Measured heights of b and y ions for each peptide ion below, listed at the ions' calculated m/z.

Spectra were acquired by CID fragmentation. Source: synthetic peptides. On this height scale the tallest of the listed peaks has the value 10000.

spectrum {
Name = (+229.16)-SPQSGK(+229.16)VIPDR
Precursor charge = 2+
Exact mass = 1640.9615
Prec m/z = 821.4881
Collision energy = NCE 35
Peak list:
1467.857 [6602] = b10
1325.774 [4600] = y10
1255.777 [2800] = b8
1228.721 [300] = y9
1142.693 [1899] = b7
1100.662 [800] = y8
1043.625 [800] = b6
1013.630 [800] = y7
956.609 [200] = y6
734.432 [10000] = b10 2+
686.367 [300] = b5
676.919 [300] = b9 2+
663.391 [5698] = y10 2+
629.346 [900] = b4
628.392 [3999] = b8 2+
614.864 [700] = y9 2+
599.351 [500] = y5
571.850 [2000] = b7 2+
550.835 [100] = y8 2+
542.314 [500] = b3
522.316 [500] = b6 2+
500.283 [700] = y4
387.199 [1600] = y3
317.202 [1801] = b1
}

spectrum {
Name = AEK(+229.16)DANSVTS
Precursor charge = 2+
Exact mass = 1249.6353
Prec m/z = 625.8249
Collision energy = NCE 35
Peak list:
1044.552 [5200] = b8
945.484 [1600] = b7
858.452 [1801] = b6
744.409 [1400] = b5
693.305 [200] = y7
673.372 [2400] = b4
590.306 [1000] = y9 2+
578.278 [600] = y6
573.304 [7402] = b9 2+
558.345 [2800] = b3
525.785 [400] = y8 2+
522.780 [10000] = b8 2+
507.241 [1200] = y5
473.246 [1400] = b7 2+
429.730 [600] = b6 2+
393.198 [400] = y4
372.708 [200] = b5 2+
306.166 [400] = y3
207.098 [1600] = y2
201.087 [200] = b2
}

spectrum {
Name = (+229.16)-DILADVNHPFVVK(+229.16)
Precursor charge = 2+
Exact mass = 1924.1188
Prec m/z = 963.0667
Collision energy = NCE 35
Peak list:
1580.936 [400] = y12
1549.858 [1300] = b12
1467.852 [700] = y11
1450.789 [1100] = b11
1354.768 [1200] = y10
1351.721 [400] = b10
1283.731 [1100] = y9
1168.704 [3501] = y8
1107.600 [4399] = b8
1069.636 [2100] = y7
970.541 [1801] = b7
955.593 [100] = y6
856.498 [1899] = b6
818.534 [10000] = y5
790.972 [1700] = y12 2+
775.432 [600] = b12 2+
757.429 [7100] = b5
734.430 [200] = y11 2+
725.898 [700] = b11 2+
721.481 [1200] = y4
677.888 [100] = y10 2+
676.364 [300] = b10 2+
642.402 [1600] = b4
574.413 [1100] = y3
571.365 [1899] = b3
554.303 [200] = b8 2+
475.344 [1700] = y2
458.281 [1300] = b2
376.276 [1801] = y1
345.197 [1500] = b1
}

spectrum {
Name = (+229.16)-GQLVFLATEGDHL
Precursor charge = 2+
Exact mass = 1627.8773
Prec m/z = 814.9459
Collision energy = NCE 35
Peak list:
1360.731 [5146] = b11
1342.700 [441] = y12
1245.704 [735] = b10
1214.642 [441] = y11
1188.683 [2206] = b9
1101.557 [883] = y10
1059.640 [1323] = b8
1002.489 [1471] = y9
958.592 [3823] = b7
887.555 [3381] = b6
855.421 [735] = y8
774.471 [3381] = b5
749.399 [10000] = b12 2+
742.337 [9707] = y7
671.299 [7500] = y6
627.403 [3677] = b4
607.824 [147] = y11 2+
570.252 [1323] = y5
551.282 [294] = y10 2+
528.334 [1765] = b3
501.748 [294] = y9 2+
441.209 [1030] = y4
415.250 [1030] = b2
384.188 [294] = y3
287.192 [441] = b1
269.161 [1030] = y2
}

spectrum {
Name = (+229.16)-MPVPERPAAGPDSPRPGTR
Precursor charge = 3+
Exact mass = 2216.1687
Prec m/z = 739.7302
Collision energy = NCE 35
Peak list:
1447.756 [400] = b12
1278.655 [133] = y13
1022.036 [667] = b18 2+
971.512 [133] = b17 2+
939.528 [133] = b6
928.990 [2932] = y18 2+
894.475 [533] = b15 2+
885.454 [267] = y8
783.427 [667] = b5
770.427 [2400] = y7
767.898 [267] = b13 2+
724.382 [10000] = b12 2+
717.882 [1200] = y14 2+
683.395 [133] = y6
666.868 [1600] = b11 2+
654.385 [533] = b4
639.831 [400] = y13 2+
618.342 [133] = b10 2+
591.305 [133] = y12 2+
589.831 [133] = b9 2+
557.332 [533] = b3
470.268 [933] = b6 2+
430.241 [400] = y4
385.717 [1067] = y7 2+
361.211 [1866] = b1
333.188 [667] = y3
}

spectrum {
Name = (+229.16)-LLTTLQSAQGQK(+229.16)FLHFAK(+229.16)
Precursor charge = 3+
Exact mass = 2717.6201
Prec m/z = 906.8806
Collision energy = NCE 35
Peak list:
1820.058 [417] = y12
1728.042 [417] = b12
1533.931 [833] = y9
1370.784 [625] = b11
1348.851 [417] = y7
1242.725 [1666] = b10
1188.694 [9375] = y17 2+
1185.704 [1666] = b9
1172.183 [4792] = b17 2+
1136.665 [4375] = b16 2+
1132.152 [8750] = y16 2+
1081.628 [2708] = y15 2+
1063.130 [7290] = b15 2+
1057.646 [833] = b8
1031.104 [2291] = y14 2+
994.601 [10000] = b14 2+
991.593 [3958] = y6
986.608 [2500] = b7
974.562 [3542] = y13 2+
938.059 [5835] = b13 2+
910.533 [208] = y12 2+
899.576 [1875] = b6
867.017 [3125] = y11 2+
864.525 [5210] = b12 2+
844.524 [3333] = y5
831.498 [2917] = y10 2+
771.518 [2917] = b5
767.469 [5210] = y9 2+
738.958 [1250] = y8 2+
731.440 [7085] = y4
674.929 [2084] = y7 2+
658.434 [2917] = b4
594.381 [5835] = y3
557.386 [1666] = b3
456.338 [2708] = b2
447.313 [3958] = y2
376.276 [3750] = y1
366.224 [417] = y4 2+
343.254 [3125] = b1
}

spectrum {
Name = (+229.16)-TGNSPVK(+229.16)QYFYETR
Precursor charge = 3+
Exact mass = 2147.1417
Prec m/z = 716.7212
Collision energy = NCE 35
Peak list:
1006.463 [588] = y7
987.522 [2942] = b13 2+
936.998 [10000] = b12 2+
909.473 [2059] = y13 2+
880.962 [588] = y12 2+
878.404 [883] = y6
872.477 [4119] = b11 2+
823.941 [588] = y11 2+
790.945 [3530] = b10 2+
785.435 [294] = b6
780.425 [1177] = y10 2+
682.364 [1765] = y8 2+
635.880 [2942] = b8 2+
589.314 [883] = b4
571.850 [2059] = b7 2+
502.282 [588] = b3
276.167 [4119] = y2
}

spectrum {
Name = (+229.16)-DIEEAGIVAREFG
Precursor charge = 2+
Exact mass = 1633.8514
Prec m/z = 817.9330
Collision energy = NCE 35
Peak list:
1290.669 [6099] = y12
1177.585 [4500] = y11
1127.615 [1700] = b9
1056.578 [4399] = b8
1048.542 [6099] = y10
957.509 [8101] = b7
919.500 [10000] = y9
848.462 [3899] = y8
844.425 [8398] = b6
791.441 [900] = y7
787.404 [4099] = b5
780.417 [3000] = b12 2+
716.366 [8101] = b4
706.883 [5898] = b11 2+
678.357 [2800] = y6
645.838 [100] = y12 2+
642.361 [5801] = b10 2+
589.296 [200] = y11 2+
587.324 [6299] = b3
579.289 [1899] = y5
508.251 [800] = y4
458.281 [2400] = b2
345.197 [6401] = b1
339.682 [500] = y6 2+
}

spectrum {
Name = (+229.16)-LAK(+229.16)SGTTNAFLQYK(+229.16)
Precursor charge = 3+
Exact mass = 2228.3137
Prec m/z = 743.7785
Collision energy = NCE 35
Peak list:
1690.989 [102] = b12
1562.931 [204] = b11
1449.847 [510] = b10
1371.747 [102] = y10
1302.778 [714] = b9
1231.741 [204] = b8
1213.678 [102] = y8
1117.698 [102] = b7
1112.630 [510] = y7
998.587 [612] = y6
944.041 [1938] = y13 2+
927.550 [4795] = y5
915.603 [102] = b5
908.522 [1122] = y12 2+
845.998 [5410] = b12 2+
781.969 [5103] = b11 2+
780.482 [2959] = y4
771.549 [306] = b3
729.893 [1327] = y11 2+
725.427 [7549] = b10 2+
686.377 [1224] = y10 2+
667.398 [5000] = y3
657.866 [306] = y9 2+
651.893 [10000] = b9 2+
616.374 [5610] = b8 2+
607.343 [408] = y8 2+
559.353 [1224] = b7 2+
556.819 [102] = y7 2+
539.339 [4285] = y2
508.829 [510] = b6 2+
458.305 [510] = b5 2+
429.794 [510] = b4 2+
414.291 [510] = b2
386.278 [919] = b3 2+
376.276 [2041] = y1
343.254 [714] = b1
}

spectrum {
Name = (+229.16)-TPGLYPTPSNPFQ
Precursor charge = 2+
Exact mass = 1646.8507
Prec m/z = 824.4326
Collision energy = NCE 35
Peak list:
1501.789 [444] = b12
1317.647 [1111] = y12
1257.668 [3999] = b10
1143.625 [889] = b9
1050.489 [2444] = y9
959.540 [6445] = b7
887.426 [7778] = y8
790.373 [222] = y7
761.440 [10000] = b5
689.325 [5557] = y6
598.376 [2666] = b4
505.241 [444] = y4
391.198 [2000] = y3
331.218 [889] = b1
}

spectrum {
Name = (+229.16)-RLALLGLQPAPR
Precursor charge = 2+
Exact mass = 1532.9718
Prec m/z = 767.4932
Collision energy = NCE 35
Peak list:
1359.867 [2554] = b11
1262.815 [4680] = b10
1191.777 [745] = b9
1148.715 [10000] = y11
1094.725 [9683] = b8
1035.631 [3511] = y10
966.666 [2446] = b7
964.594 [2128] = y9
853.582 [638] = b6
851.510 [2340] = y8
796.561 [1489] = b5
738.426 [7021] = y7
683.477 [1170] = b4
681.404 [2234] = y6
680.437 [3831] = b11 2+
631.911 [6274] = b10 2+
596.392 [2340] = b9 2+
570.393 [1383] = b3
568.320 [745] = y5
547.866 [6274] = b8 2+
518.319 [213] = y10 2+
499.355 [638] = b2
483.837 [1170] = b7 2+
482.801 [851] = y9 2+
440.262 [3936] = y4
427.295 [532] = b6 2+
386.271 [3511] = b1
369.716 [851] = y7 2+
343.209 [851] = y3
341.206 [319] = y6 2+
272.172 [1064] = y2
}

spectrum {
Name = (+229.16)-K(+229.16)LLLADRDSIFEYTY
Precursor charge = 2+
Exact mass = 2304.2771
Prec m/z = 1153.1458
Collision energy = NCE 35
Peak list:
1860.099 [200] = b12
1731.057 [200] = b11
1718.864 [1000] = y14
1605.780 [700] = y13
1583.989 [300] = b10
1492.695 [900] = y12
1470.904 [100] = b9
1383.872 [1400] = b8
1379.611 [1000] = y11
1308.574 [600] = y10
1268.845 [200] = b7
1193.547 [6001] = y9
1112.744 [6802] = b6
1062.609 [3701] = b14 2+
1012.085 [5098] = b13 2+
997.717 [1801] = b5
930.553 [10000] = b12 2+
926.680 [1300] = b4
922.419 [1600] = y7
866.032 [2400] = b11 2+
859.935 [400] = y14 2+
835.387 [100] = y6
813.596 [1400] = b3
792.498 [1000] = b10 2+
735.956 [800] = b9 2+
722.303 [400] = y5
700.512 [1100] = b2
692.440 [3201] = b8 2+
634.926 [500] = b7 2+
587.428 [1700] = b1
575.235 [200] = y4
}

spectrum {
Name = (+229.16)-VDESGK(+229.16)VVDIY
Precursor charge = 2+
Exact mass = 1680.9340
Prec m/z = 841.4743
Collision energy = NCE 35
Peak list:
1353.710 [200] = y10
1238.683 [400] = y9
1109.640 [200] = y8
1022.608 [100] = y7
750.937 [1700] = b10 2+
694.395 [10000] = b9 2+
660.340 [300] = b4
636.882 [1100] = b8 2+
587.348 [700] = b7 2+
573.308 [400] = b3
537.813 [400] = b6 2+
444.266 [600] = b2
329.239 [100] = b1
}

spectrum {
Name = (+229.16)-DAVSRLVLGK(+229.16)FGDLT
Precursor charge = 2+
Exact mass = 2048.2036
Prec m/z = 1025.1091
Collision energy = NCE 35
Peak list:
1705.021 [100] = y14
1291.782 [100] = y10
1178.698 [100] = y9
1083.672 [400] = b8
1079.630 [300] = y8
970.588 [300] = b7
966.546 [600] = y7
965.580 [1200] = b14 2+
909.524 [10000] = y6
853.014 [3301] = y14 2+
851.524 [100] = b12 2+
823.014 [300] = b11 2+
758.436 [200] = b5
749.479 [600] = b10 2+
345.197 [100] = b1
}